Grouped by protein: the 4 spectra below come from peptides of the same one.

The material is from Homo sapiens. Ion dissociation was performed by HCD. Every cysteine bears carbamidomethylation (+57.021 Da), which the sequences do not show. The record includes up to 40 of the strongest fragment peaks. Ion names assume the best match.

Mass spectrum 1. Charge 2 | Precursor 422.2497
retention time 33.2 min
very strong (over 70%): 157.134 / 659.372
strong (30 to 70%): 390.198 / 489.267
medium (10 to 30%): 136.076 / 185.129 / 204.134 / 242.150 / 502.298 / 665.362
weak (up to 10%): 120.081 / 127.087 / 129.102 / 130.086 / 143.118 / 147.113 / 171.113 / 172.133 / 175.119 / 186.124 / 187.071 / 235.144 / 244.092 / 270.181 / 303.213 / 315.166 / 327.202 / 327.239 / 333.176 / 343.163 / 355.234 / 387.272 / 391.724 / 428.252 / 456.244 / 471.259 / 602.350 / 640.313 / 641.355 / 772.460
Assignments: 147.113 (y1+) | 204.134 (y2+) | 333.176 (y3+) | 390.198 (y4+) | 489.267 (y5+) | 602.350 (y6+) | 659.372 (y7+) | 772.460 (y8+) | 185.129 (b2+) | 242.150 (b3+) | 355.234 (b4+) | 129.102 (y1-H2O+) | 130.086 (y1-NH3+) | 186.124 (y2-H2O+) | 315.166 (y3-H2O+) | 471.259 (y5-H2O+) | 157.134 (a2+) | 327.239 (a4+) | 143.118 (int. LG-CO) | 171.113 (int. LG) | 187.071 (int. GE) | 244.092 (int. GEG) | 270.181 (int. GLV) | 327.202 (int. GLVG) | 343.163 (int. VGEG)
Best match: ALGLVGEGK
How sure: 99%
Lower-ranked matches: -

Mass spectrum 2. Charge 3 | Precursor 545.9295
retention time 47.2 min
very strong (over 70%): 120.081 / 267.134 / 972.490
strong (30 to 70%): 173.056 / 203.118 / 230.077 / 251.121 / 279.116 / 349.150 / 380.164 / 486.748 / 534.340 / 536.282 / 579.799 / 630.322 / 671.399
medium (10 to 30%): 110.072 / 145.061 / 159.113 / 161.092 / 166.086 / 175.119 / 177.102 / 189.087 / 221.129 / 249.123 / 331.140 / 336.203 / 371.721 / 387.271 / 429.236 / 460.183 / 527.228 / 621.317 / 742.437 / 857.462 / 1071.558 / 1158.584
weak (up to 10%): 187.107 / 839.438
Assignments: 175.119 (y1+) | 387.271 (y3+) | 534.340 (y4+) | 671.399 (y5+) | 336.203 (y5++) | 742.437 (y6+) | 371.721 (y6++) | 857.462 (y7+) | 429.236 (y7++) | 972.490 (y8+) | 486.748 (y8++) | 1071.558 (y9+) | 536.282 (y9++) | 1158.584 (y10+) | 579.799 (y10++) | 630.322 (y11++) | 173.056 (b2+) | 230.077 (b3+) | 621.317 (y11-H2O++) | 460.183 (b5-H2O+) | 145.061 (a2+) | 159.113 (int. SV-CO) | 161.092 (int. TS-CO) | 187.107 (int. SV) | 189.087 (int. TS) | 221.129 (int. FT-CO) | 249.123 (int. FT) | 110.072 (imm(H)) | 120.081 (imm(F))
Best match: N(+0.98)GGFTSVDDAHFLVR
How sure: 99%
Lower-ranked matches: -

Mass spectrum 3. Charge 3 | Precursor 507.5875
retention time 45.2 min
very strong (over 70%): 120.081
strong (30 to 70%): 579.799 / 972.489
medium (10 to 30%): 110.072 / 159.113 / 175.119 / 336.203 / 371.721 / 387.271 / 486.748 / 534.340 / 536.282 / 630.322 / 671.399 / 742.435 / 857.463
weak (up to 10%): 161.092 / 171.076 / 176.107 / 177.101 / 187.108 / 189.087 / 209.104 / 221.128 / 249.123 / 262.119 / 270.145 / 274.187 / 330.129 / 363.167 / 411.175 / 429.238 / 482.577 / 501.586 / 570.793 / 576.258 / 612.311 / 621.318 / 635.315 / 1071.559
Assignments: 175.119 (y1+) | 274.187 (y2+) | 387.271 (y3+) | 534.340 (y4+) | 671.399 (y5+) | 336.203 (y5++) | 742.435 (y6+) | 371.721 (y6++) | 857.463 (y7+) | 429.238 (y7++) | 972.489 (y8+) | 486.748 (y8++) | 1071.559 (y9+) | 536.282 (y9++) | 579.799 (y10++) | 630.322 (y11++) | 262.119 (b3+) | 363.167 (b4+) | 570.793 (y10-H2O++) | 621.318 (y11-H2O++) | 501.586 (prec-H2O+++) | 159.113 (int. SV-CO) | 161.092 (int. TS-CO) | 171.076 (int. TS-H2O) | 187.108 (int. SV) | 189.087 (int. TS) | 209.104 (int. AH) | 221.128 (int. FT-CO) | 249.123 (int. FT) | 330.129 (int. VDD) | 110.072 (imm(H)) | 120.081 (imm(F))
Best match: GGFTSVDDAHFLVR
How sure: 99%
Lower-ranked matches: -

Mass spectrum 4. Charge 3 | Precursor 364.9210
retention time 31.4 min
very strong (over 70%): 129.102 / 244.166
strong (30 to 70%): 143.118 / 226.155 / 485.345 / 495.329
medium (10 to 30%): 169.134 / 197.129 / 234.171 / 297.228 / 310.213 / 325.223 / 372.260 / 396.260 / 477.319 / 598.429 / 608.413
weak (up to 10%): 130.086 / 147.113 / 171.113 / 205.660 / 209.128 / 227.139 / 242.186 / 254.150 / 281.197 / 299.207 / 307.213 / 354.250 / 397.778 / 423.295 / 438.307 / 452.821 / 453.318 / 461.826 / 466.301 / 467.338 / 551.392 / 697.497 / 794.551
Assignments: 147.113 (y1+) | 244.166 (y2+) | 372.260 (y3+) | 485.345 (y4+) | 598.429 (y5+) | 697.497 (y6+) | 794.551 (y7+) | 397.778 (y7++) | 461.826 (y8++) | 171.113 (b2+) | 299.207 (b3+) | 396.260 (b4+) | 495.329 (b5+) | 608.413 (b6+) | 129.102 (y1-H2O+) | 130.086 (y1-NH3+) | 226.155 (y2-H2O+) | 227.139 (y2-NH3+) | 354.250 (y3-H2O+) | 281.197 (b3-H2O+) | 477.319 (b5-H2O+) | 143.118 (a2+) | 169.134 (int. PV-CO) | 197.129 (int. PV) | 242.186 (int. LK) | 310.213 (int. PVI) | 325.223 (int. KPV) | 423.295 (int. PVIL) | 438.307 (int. LKPV) | 551.392 (int. PVILK)
Best match: GLKPVILKPK
How sure: 99%
Lower-ranked matches: -

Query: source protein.
Histidine ammonia-lyase (HAL, P42357).

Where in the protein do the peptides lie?
NGGFTSVDDAHFLVR (42-56), GGFTSVDDAHFLVR (43-56), ALGLVGEGK (264-272), GLKPVILKPK (291-300).

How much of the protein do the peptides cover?
Together they cover 34 out of 657 residues (5%).